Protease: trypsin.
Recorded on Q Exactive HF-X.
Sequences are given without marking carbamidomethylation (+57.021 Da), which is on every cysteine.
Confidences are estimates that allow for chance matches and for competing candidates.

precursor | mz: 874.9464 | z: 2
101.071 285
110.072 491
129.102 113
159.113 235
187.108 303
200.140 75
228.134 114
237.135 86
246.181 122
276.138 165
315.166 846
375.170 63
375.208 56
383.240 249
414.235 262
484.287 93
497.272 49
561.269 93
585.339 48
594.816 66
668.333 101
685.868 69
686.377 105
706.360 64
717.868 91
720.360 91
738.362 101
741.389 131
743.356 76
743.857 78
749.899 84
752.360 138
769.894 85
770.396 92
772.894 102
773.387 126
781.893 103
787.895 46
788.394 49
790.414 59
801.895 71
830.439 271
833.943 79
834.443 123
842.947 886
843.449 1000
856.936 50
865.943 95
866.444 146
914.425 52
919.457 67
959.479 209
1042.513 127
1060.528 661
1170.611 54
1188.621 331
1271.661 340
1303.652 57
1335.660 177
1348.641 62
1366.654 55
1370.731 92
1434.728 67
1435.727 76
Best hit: SVQVM(+15.99)KTEGSTTTHVK
Confidence: 99%
Formula: C72H125N21O27S; Cleavages seen: 13 of 15; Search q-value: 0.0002; Precursor neutral mass: 1747.878 Da; Order not shown by the fragments: S1-V2, G9-S10
Labelled peaks:
101.071,Q immonium
110.072,H immonium
129.102,y1-H2O
159.113,a2
187.108,b2
200.140,VQ-CO internal
228.134,VQ internal
237.135,HV internal
246.181,y2
276.138,M(+15.99)K internal
315.166,b3
375.170,QVM(+15.99) internal
375.208,VM(+15.99)K internal
383.240,y3
414.235,b4
484.287,y4
497.272,b5-CH4SO
561.269,b5
585.339,y5
594.816,y11 2+
668.333,y12 2+
685.868,y13-CH4SO 2+
686.377,y6
717.868,y13 2+
743.356,b14-H2O 2+
743.857,b14-H2O 2+ M+1
749.899,y14-CH4SO 2+
752.360,b14 2+
772.894,y14-H2O 2+
773.387,b7-NH3
781.893,y14 2+
790.414,b7
801.895,b15 2+
830.439,y8
842.947,p-CH4SO 2+
843.449,p-CH4SO 2+ M+1
865.943,p-H2O 2+
866.444,p-H2O 2+ M+1
919.457,b8
959.479,y9
1042.513,y10-H2O
1060.528,y10
1170.611,y11-H2O
1188.621,y11
1271.661,y12-CH4SO
1335.660,y12
1348.641,b13-H2O
1366.654,b13
1370.731,y13-CH4SO
1434.728,y13
1435.727,y13 M+1